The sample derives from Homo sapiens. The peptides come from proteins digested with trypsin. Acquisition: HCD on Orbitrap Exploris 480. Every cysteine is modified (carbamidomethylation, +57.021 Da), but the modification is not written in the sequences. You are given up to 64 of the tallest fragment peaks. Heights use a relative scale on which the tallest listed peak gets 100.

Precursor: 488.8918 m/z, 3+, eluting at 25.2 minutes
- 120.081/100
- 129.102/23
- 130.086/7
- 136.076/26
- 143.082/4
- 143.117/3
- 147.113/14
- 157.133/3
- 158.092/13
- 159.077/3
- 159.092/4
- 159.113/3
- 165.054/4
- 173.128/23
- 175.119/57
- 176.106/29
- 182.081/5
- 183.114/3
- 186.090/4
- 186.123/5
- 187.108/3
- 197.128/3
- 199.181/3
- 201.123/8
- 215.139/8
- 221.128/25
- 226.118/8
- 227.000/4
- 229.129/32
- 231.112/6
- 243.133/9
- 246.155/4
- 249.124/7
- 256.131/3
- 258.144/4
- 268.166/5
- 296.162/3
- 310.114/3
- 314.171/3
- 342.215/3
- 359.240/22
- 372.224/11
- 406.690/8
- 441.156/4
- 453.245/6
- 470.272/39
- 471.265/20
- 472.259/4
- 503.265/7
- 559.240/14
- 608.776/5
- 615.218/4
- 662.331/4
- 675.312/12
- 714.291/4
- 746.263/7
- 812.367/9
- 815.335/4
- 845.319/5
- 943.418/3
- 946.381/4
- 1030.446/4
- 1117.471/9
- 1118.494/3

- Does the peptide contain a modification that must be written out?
  No, none.

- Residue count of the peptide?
  Length: 13 residues.

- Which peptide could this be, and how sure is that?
  #1 FTVSSMHGDMPQK	99%

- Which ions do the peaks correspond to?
  immonium F 120.08; a2 221.13; y1-H2O 129.10; y10^2 559.24; y1 147.11; y6 675.31; y3 372.22; y7 812.37; y10 1117.47; y7^2 406.69; b2 249.12; y1-NH3 130.09; y4 503.27; b2-H2O 231.11; y11^2 608.78; y2-NH3 258.14; internal-MHGD 441.16; y9 1030.45; internal-HGD 310.11; y8 943.42

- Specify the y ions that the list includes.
  y1, y3, y4, y6, y7, y8, y9, y10 and y11.

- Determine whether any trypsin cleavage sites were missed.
  No, none.

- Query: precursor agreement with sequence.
  That is an error of -0.1 ppm, since the calculated m/z is 488.8918.

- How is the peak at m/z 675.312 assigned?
  The ion at m/z 675.312 is y6, corresponding to the last 6 residues (GDMPQK), charge 1+.